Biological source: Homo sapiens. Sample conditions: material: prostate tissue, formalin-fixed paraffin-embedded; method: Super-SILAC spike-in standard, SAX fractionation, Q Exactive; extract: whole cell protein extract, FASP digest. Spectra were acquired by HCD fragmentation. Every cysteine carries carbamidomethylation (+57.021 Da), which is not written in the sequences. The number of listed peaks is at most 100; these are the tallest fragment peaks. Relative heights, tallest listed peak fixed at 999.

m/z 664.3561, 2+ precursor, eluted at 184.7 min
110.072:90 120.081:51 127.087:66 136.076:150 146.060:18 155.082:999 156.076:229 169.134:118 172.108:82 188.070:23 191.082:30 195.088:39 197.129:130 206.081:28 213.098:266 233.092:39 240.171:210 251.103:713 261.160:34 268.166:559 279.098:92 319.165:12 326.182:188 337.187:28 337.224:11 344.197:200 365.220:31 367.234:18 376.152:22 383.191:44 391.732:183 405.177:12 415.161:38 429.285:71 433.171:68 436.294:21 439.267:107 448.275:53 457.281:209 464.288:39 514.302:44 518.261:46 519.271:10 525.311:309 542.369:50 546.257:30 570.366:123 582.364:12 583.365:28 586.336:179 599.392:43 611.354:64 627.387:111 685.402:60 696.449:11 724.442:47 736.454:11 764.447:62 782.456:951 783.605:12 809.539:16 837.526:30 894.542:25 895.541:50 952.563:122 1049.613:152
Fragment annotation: imm(H) at 110.072, imm(F) at 120.081, PG-CO internal at 127.087, imm(Y) at 136.076, PG internal at 155.082, y1+ at 156.076, PV-CO internal at 169.134, y2-H2O+ at 195.088, PV internal at 197.129, y2+ at 213.098, a2+ at 251.103, FL internal at 261.160, PGL internal at 268.166, b2+ at 279.098, y3+ at 326.182, PVF internal at 344.197, PGLP internal at 365.220, GLPV internal at 367.234, b3+ at 376.152, y7++ at 391.732, a4+ at 405.177, b4-H2O+ at 415.161, b4+ at 433.171, y4+ at 439.267, y8++ at 448.275, LPVF internal at 457.281, PGLPV internal at 464.288, a5+ at 518.261, y10++ at 525.311, b5+ at 546.257, PVFLL internal at 570.366, y5+ at 586.336, PGLPVF internal at 611.354, PVFLLG internal at 627.387, y6+ at 685.402, y7+ at 782.456, y8+ at 895.541, y9+ at 952.563, y10+ at 1049.613
Best hit: DYPGLPVFLLGH
ID confidence: 0.99
Mods: none
Molecular formula: C65H94N14O16
Calculated monoisotopic mass: 1326.6972 Da
Bonds covered: 10 of 11
Protein match: Monoglyceride lipase (MGLL, Q99685)
Position in protein: 110-121
Protein's organism: Homo sapiens
Residues whose order the peaks leave open: D1-Y2